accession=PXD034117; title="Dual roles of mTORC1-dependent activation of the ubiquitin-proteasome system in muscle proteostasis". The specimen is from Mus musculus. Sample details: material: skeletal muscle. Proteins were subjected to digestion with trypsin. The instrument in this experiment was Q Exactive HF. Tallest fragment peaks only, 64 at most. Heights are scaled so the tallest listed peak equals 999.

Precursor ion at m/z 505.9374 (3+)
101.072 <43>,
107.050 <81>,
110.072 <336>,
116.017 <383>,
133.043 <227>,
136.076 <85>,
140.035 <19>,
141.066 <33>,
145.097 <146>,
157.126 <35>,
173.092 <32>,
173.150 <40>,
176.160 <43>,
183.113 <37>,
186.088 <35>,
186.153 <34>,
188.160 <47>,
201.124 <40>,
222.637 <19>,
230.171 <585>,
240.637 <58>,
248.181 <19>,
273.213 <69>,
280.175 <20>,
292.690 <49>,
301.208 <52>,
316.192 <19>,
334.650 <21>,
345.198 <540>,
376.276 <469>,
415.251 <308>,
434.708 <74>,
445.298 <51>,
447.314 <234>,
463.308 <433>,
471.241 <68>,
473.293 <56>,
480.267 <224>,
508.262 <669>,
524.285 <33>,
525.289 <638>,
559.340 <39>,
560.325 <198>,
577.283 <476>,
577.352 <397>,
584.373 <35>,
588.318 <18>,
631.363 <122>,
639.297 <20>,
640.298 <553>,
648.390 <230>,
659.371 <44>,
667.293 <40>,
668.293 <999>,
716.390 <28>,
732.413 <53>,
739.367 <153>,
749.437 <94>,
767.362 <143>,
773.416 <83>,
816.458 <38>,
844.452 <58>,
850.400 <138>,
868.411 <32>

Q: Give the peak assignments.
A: 668.29 b3 | 508.26 b2 | 230.17 whole tag | 640.30 a3 | 345.20 b1 | 376.28 y1 | 463.31 y2 | 577.35 y3 | 648.39 y4 | 133.04 imm. C(cam) | 480.27 a2 | 560.33 y3-NH3 | 739.37 a4 | 145.10 internal TA-CO | 767.36 b4 | 850.40 b5-H2O | 631.36 y4-NH3 | 749.44 y5 | 136.08 imm. Y | 732.41 y5-NH3 | 445.30 y2-H2O | 201.12 internal VT | 559.34 y3-H2O | 183.11 internal VT-H2O | 186.09 internal AN | 173.09 internal TA | 868.41 b5 | 280.18 y3-H2O^2

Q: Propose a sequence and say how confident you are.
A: [TMT6plex]-DYC[Carbamidomethyl]VTANSK[TMT6plex]
Reliability: confident, 99%
Runners-up: -